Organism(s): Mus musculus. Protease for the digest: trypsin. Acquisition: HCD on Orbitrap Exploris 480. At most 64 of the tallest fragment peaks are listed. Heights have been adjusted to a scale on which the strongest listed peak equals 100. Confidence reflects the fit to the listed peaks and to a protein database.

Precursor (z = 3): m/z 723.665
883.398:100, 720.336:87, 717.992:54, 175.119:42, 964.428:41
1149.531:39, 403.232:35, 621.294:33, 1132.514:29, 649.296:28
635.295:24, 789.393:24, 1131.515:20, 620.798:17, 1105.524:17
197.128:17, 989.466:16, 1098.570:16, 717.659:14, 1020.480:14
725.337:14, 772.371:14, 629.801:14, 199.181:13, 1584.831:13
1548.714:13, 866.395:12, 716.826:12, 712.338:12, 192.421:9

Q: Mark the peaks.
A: 175.119: y1; 403.232: y3; 649.296: y5; 720.336: y6; 883.398: y7; 964.428: y15^2+; 789.393: b6; 1149.531: b9; 725.337: b11^2+; 772.371: b6-17; 1131.515: b9-18; 1132.514: b9-17; 635.295: b10-17^2+; 716.826: b11-17^2+; 717.659: precursor-18^3+; 717.992: precursor-17^3+

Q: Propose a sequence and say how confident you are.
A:
#1 QLFERDWSSHYAMDLDR	0.99